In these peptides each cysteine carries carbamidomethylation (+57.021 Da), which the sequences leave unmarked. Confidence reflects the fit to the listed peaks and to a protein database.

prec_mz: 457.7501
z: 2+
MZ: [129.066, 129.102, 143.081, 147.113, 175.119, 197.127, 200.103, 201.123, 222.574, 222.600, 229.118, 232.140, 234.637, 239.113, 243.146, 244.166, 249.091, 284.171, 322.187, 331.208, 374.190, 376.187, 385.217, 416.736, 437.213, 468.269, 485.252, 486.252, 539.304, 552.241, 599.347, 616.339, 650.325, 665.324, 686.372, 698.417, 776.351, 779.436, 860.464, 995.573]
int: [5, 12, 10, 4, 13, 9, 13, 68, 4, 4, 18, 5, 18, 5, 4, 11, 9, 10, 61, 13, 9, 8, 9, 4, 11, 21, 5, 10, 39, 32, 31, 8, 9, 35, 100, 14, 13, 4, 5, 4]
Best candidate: DIFAHVGR (90%)
PTMs: none | Elemental formula: C41H63N13O11 | Matched intensity: 45% | Bonds covered: 6 of 7 | Protein match: NIMA-interacting protein TinC (BJF96_g4267, A0A2J8D4H3) | Position in protein: 247-254
Peak assignments: {"y6+": 686.372, "a2+": 201.123, "y5+": 539.304, "y4+": 468.269, "b2+": 229.118, "y4++": 234.637, "y1+": 175.119, "y3+": 331.208, "b3+": 376.187, "y2+": 232.140}

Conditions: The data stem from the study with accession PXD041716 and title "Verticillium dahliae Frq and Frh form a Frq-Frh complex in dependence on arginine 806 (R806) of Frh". The origin of the sample is Verticillium dahliae JR2. Proteolytic enzyme: trypsin. Data were collected on Q Exactive HF. These are deconvoluted peaks, so an ion of higher charge, the precursor included, can appear at its 1+ m/z.